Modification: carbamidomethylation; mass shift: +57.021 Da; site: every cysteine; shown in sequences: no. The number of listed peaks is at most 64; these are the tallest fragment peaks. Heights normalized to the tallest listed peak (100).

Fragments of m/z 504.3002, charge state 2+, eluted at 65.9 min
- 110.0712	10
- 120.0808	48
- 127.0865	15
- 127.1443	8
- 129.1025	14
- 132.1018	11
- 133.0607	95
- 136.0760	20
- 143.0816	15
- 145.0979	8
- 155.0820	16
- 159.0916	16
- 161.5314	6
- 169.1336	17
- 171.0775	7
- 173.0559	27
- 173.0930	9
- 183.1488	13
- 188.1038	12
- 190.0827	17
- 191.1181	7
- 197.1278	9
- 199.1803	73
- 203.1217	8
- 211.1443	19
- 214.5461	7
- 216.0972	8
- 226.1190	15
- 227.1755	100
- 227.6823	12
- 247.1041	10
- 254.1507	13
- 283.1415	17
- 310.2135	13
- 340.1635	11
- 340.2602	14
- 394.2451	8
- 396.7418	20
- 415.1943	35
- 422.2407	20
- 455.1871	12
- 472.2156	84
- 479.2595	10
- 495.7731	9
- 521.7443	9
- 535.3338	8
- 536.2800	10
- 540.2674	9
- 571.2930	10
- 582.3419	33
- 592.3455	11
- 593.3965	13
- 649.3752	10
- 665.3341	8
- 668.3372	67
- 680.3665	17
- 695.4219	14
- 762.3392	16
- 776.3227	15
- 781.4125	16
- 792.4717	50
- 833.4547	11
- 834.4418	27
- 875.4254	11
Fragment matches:
133.0607 y1 +N
190.0827 y2 +G
247.1041 y3 +G
415.1943 y5 +PA
472.2156 y6 +G
668.3372 y8 +PV
227.1755 b2 +LI
340.2602 b3 +L
173.0559 y2-NH3
455.1871 y6-NH3
199.1803 a2
127.0865 int GP-CO
155.0820 int GP
169.1336 int PV-CO
183.1488 int LP-CO
197.1278 int PV
211.1443 int LP
226.1190 int GPA
254.1507 int PVG
283.1415 int GPAG
310.2135 int LPV
422.2407 int PVGPA
479.2595 int PVGPAG
Assignment: LILPVGPAGGN
Reliability: fairly confident, 90%
PTMs: none
Elemental formula: C46H78N12O13
Calculated mass: 1006.5811 Da
Explained intensity: 56%
Bonds covered: 7 of 10
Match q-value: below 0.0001
Source protein: Protein-L-isoaspartate(D-aspartate) O-methyltransferase (PCMT1, P22061)
Residues: 179-189
Precursor neutral mass: 1006.586 Da

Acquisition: The origin of the sample is Homo sapiens. Recorded for this sample: material: colon biopsy tissue; clinical group: severe ulcerative colitis; treatment: none (no infliximab history). The protease used was trypsin. Instrument: Orbitrap Exploris 480 (fragmentation by HCD).